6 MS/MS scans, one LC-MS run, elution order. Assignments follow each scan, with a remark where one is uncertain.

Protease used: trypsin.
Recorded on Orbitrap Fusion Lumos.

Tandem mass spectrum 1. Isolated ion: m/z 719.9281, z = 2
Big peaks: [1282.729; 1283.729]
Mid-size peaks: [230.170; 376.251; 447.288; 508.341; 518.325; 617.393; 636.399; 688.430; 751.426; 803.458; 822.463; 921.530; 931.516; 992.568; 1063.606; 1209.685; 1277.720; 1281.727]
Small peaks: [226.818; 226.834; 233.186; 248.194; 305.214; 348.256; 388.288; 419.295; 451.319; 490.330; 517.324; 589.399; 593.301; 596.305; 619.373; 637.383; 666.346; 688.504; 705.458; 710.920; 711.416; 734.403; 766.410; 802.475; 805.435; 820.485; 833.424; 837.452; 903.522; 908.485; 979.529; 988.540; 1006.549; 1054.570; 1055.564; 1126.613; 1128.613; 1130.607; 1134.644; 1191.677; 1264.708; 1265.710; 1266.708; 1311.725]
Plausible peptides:
#1 (tmtpro)-AAAVANQ(deam)GK(tmtpro) [medium, 65%]
#2 (tmtpro)-AAAVAN(deam)QGK(tmtpro) [very low, 30%]
Neutral mass: 1437.842 Da
Peak labels (best match): 451.319 y(1); 508.341 y(2); 637.383 y(3); 751.426 y(4); 822.463 y(5); 921.530 y(6); 992.568 y(7); 1063.606 y(8); 376.251 b(1); 447.288 b(2); 518.325 b(3); 617.393 b(4); 688.430 b(5); 802.475 b(6); 931.516 b(7); 988.540 b(8); 619.373 y(3)-H2O; 734.403 y(4)-NH3; 805.435 y(5)-NH3; 348.256 a(1); 419.295 a(2); 490.330 a(3); 589.399 a(4); 903.522 a(7); 710.920 parent-H2O^2+; 711.416 parent-NH3^2+; 305.214 cleaved tag

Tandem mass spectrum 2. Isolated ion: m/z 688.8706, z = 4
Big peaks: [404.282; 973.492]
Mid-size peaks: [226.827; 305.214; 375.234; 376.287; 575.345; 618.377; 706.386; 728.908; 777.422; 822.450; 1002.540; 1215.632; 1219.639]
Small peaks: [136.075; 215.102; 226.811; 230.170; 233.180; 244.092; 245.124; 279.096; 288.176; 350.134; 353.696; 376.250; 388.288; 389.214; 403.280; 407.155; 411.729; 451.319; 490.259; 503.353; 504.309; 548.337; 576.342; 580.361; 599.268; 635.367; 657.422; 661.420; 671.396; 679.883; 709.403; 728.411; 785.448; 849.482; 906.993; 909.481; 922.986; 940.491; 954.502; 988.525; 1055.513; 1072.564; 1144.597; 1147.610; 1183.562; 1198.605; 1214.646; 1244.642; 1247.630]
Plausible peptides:
#1 (tmtpro)-AQAMAYDQIDK(tmtpro)SP(ox)EEK(tmtpro) [fairly high, 90%]
PTMs: a TMTpro tag on the N-terminus, a TMTpro tag on K11, oxidation on P13 and a TMTpro tag on K16
Mass error: -1.4 ppm
Intensity explained: 36%
Neutral mass: 2751.453 Da
Order not shown by the fragments: none
Peak labels: 451.319 y(1); 580.361 y(2); 709.403 y(3); 822.450 y(4); 411.729 y(4)^2+; 909.481 y(5); 671.396 y(6)^2+; 728.908 y(7)^2+; 785.448 y(8)^2+; 849.482 y(9)^2+; 906.993 y(10)^2+; 988.525 y(11)^2+; 376.250 b(1); 504.309 b(2); 575.345 b(3); 706.386 b(4); 777.422 b(5); 940.491 b(6); 1055.513 b(7); 1183.562 b(8); 350.134 int. AYD; 407.155 int. YDQ; 635.367 int. DK(tmtpro)S; 661.420 int. IDK(tmtpro); 136.075 immonium Y; 305.214 cleaved tag

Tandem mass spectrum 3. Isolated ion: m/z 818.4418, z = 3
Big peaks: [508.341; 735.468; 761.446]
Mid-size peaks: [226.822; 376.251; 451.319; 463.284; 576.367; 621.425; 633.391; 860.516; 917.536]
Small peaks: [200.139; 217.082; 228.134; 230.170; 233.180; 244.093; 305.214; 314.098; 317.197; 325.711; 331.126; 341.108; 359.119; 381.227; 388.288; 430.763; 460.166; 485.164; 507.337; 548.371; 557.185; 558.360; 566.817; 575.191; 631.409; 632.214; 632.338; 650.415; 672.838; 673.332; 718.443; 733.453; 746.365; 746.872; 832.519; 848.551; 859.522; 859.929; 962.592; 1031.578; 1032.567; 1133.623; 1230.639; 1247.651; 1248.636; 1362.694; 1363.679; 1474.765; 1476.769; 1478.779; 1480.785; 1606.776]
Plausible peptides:
#1 (tmtpro)-ASIGQVGN(deam)TDNENINLGK(tmtpro) [low, 50%]
#2 (tmtpro)-ASIGQVGNTDN(deam)ENINLGK(tmtpro) [low, 40%]
Neutral mass: 2452.304 Da
Peak labels (best match): 451.319 y(1); 508.341 y(2); 621.425 y(3); 735.468 y(4); 848.551 y(5); 962.592 y(6); 376.251 b(1); 463.284 b(2); 576.367 b(3); 633.391 b(4); 761.446 b(5); 860.516 b(6); 917.536 b(7); 1032.567 b(8); 1248.636 b(10); 718.443 y(4)-NH3; 558.360 b(3)-H2O; 548.371 a(3); 733.453 a(5); 832.519 a(6); 200.139 int. QV-CO; 217.082 int. N(deam)T; 228.134 int. QV; 244.093 int. NE; 331.126 int. TDN; 341.108 int. DNE-H2O; 359.119 int. DNE; 460.166 int. TDNE; 305.214 cleaved tag

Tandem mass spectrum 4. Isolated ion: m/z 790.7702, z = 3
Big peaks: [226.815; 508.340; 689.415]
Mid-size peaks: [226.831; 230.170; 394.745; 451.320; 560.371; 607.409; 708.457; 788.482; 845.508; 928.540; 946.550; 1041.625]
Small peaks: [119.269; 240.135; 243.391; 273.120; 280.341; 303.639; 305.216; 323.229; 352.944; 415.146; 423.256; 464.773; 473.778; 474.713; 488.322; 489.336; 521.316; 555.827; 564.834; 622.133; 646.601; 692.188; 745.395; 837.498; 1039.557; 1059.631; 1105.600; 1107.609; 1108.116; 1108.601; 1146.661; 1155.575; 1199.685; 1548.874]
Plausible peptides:
#1 (tmtpro)-AIAQ(deam)VGTISANSDETVGK(tmtpro) [high, 99%]
PTMs: a TMTpro tag on the N-terminus, deamidation on Q4 and a TMTpro tag on K18
Mass error: -2.0 ppm
Intensity explained: 59%
Neutral mass: 2369.289 Da
Order not shown by the fragments: A1-I2, A10-N11, S12-D13
Peak labels: 451.320 y(1); 508.340 y(2); 607.409 y(3); 708.457 y(4); 837.498 y(5); 1039.557 y(7); 489.336 b(2); 560.371 b(3); 689.415 b(4); 788.482 b(5); 845.508 b(6); 946.550 b(7); 1059.631 b(8); 1146.661 b(9); 928.540 b(7)-H2O; 1041.625 b(8)-H2O; 1199.685 b(10)-H2O; 273.120 int. SAN; 305.216 cleaved tag

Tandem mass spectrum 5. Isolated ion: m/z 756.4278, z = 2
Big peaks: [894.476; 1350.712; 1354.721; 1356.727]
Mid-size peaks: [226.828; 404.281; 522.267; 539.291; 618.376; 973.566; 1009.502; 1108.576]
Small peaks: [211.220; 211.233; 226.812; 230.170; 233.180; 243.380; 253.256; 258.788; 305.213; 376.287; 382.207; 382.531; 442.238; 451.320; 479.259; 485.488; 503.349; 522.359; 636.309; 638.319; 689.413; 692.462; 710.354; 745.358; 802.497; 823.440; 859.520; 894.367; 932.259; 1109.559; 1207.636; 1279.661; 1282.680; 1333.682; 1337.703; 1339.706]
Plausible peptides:
#1 (tmtpro)-VVDALGNPID(-h2o)GR [fairly high, 85%]
PTMs: a TMTpro tag on the N-terminus and dehydration on D10
Mass error: -1.2 ppm
Intensity explained: 45%
Neutral mass: 1510.841 Da
Order not shown by the fragments: I9-R12
Peak labels: 442.238 y(4); 539.291 y(5); 710.354 y(7); 823.440 y(8); 894.476 y(9); 1009.502 y(10); 1108.576 y(11); 404.281 b(1); 503.349 b(2); 618.376 b(3); 689.413 b(4); 802.497 b(5); 859.520 b(6); 973.566 b(7); 522.267 y(5)-NH3; 636.309 y(6)-NH3; 376.287 a(1); 382.207 int. LGNP; 305.213 cleaved tag

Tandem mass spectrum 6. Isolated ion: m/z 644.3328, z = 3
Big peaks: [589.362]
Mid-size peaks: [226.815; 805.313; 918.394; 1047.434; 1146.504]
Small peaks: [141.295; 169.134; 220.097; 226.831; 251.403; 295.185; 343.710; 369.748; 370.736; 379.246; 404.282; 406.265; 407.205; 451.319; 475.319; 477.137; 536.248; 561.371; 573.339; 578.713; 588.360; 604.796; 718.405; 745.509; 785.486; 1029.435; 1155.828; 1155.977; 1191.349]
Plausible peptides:
#1 (tmtpro)-VANPVVELD(-h2o)GDEMTR [low, 45%]
#2 (tmtpro)-VANPVVELDGD(-h2o)EMTR [low, 45%]
Neutral mass: 1929.977 Da
Peak labels (best match): 407.205 y(3); 536.248 y(4); 805.313 y(7); 918.394 y(8); 1047.434 y(9); 1146.504 y(10); 404.282 b(1); 475.319 b(2); 589.362 b(3); 785.486 b(5); 1029.435 y(9)-H2O; 561.371 a(3)